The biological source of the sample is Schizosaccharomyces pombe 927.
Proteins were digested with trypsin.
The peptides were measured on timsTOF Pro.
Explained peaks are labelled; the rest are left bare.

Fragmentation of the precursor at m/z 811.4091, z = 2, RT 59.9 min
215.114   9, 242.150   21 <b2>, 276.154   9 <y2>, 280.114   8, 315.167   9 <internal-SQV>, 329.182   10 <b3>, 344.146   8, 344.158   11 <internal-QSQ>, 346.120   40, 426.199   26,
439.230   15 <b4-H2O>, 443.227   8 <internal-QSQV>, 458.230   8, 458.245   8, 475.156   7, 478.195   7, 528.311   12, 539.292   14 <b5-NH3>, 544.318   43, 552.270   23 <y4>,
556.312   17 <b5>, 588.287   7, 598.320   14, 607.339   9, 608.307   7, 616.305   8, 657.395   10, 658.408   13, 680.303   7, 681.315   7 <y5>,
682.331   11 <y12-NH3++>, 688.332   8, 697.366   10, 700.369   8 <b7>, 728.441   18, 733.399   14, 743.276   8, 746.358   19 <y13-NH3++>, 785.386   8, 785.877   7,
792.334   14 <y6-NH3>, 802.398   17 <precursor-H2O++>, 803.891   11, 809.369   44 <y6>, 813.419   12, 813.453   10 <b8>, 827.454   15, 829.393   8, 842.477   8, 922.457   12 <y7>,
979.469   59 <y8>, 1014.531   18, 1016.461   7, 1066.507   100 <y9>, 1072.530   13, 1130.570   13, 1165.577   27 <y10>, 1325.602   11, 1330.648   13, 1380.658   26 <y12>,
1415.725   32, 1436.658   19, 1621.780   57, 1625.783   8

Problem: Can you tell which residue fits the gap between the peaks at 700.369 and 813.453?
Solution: The observed gap, 113.084, agrees with the residue mass of leucine or isoleucine (L/I), 113.084.

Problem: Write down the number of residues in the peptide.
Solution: Its length is 14 residues.

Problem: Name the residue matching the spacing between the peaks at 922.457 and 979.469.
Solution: The gap comes to 57.012. The residue that fits is glycine (G), residue mass 57.021.

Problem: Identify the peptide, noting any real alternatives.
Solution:
* IQSQVSGIQEFEEK	very high

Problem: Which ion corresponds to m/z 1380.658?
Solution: At m/z 1380.658 the ion is y12, which denotes the last 12 residues (SQVSGIQEFEEK), charge 1+.

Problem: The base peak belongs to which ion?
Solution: The peak at m/z 1066.507 is the ion y9, which here means the last 9 residues (SGIQEFEEK), charge 1+.

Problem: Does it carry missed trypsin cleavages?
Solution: Missed cleavages: none.